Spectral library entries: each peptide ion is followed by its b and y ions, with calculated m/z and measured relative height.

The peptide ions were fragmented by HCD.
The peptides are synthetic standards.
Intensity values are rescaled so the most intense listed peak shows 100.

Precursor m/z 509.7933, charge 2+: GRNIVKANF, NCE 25
166.086 12 y1
214.130 5 b2
280.129 38 y2
328.173 4 b3
351.166 18 y3
370.232 23 b7^2
427.254 72 b8^2
441.257 16 b4
479.261 27 y4
540.325 100 b5
578.330 8 y5
668.420 77 b6
739.457 60 b7
805.457 6 y7

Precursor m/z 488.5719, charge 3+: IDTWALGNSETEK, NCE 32
147.113 100 y1
229.118 56 b2
276.155 24 y2
330.166 21 b3
377.203 40 y3
506.246 7 y4
516.245 14 b4
587.282 73 b5
593.278 39 y5
707.321 20 y6
764.342 95 y7
877.426 21 y8
948.463 13 y9

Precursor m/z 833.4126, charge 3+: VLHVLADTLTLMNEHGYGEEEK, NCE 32
147.113 14 y1
213.160 6 b2
276.155 12 y2
350.219 100 b3
405.198 5 y3
425.245 2 b8^2
449.287 27 b4
474.707 7 y8^2
481.787 1 b9^2
532.311 2 b10^2
534.241 2 y4
539.228 1 y9^2
562.371 11 b5
591.262 12 y5
596.249 4 y10^2
633.408 5 b6
661.770 5 y11^2
718.312 4 y12^2
748.435 5 b7
754.325 8 y6
768.835 6 y13^2
811.347 30 y7
825.377 4 y14^2
849.483 7 b8
875.901 5 y15^2
933.415 6 y16^2
948.406 17 y8
962.567 3 b9
968.933 10 y17^2
1025.475 19 y18^2
1063.615 3 b10
1075.010 10 y19^2
1077.448 6 y9
1112.041 1 b20^2
1143.539 4 y20^2
1176.699 1 b11
1191.491 18 y10
1322.532 20 y11
1435.616 10 y12
1536.663 12 y13
1649.748 2 y14
1865.822 1 y16
1936.859 1 y17

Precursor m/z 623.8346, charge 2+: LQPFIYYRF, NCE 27
166.086 1 y1
242.150 42 b2
322.187 1 y2
339.203 1 b3
381.203 1 y5^2
454.737 1 y6^2
485.251 4 y3
486.271 1 b4
503.263 67 y7^2
541.295 1 b8^2
567.293 1 y8^2
599.355 1 b5
648.314 14 y4
761.398 17 y5
908.466 8 y6
1005.519 100 y7

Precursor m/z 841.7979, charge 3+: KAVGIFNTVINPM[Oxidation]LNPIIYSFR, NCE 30
175.119 6 y1
200.139 6 b2
299.208 6 b3
409.219 11 y3
416.240 9 b8^2
448.255 11 y7^2
469.313 14 b5
572.283 24 y4
616.382 8 b6
627.864 7 b12^2
683.863 61 y11^2
685.367 21 y5
730.425 8 b7
798.451 9 y6
831.472 18 b8
895.504 100 y7
930.541 29 b9
1009.547 48 y8
1043.625 24 b10
1122.631 36 y9
1157.668 48 b11
1366.719 17 y11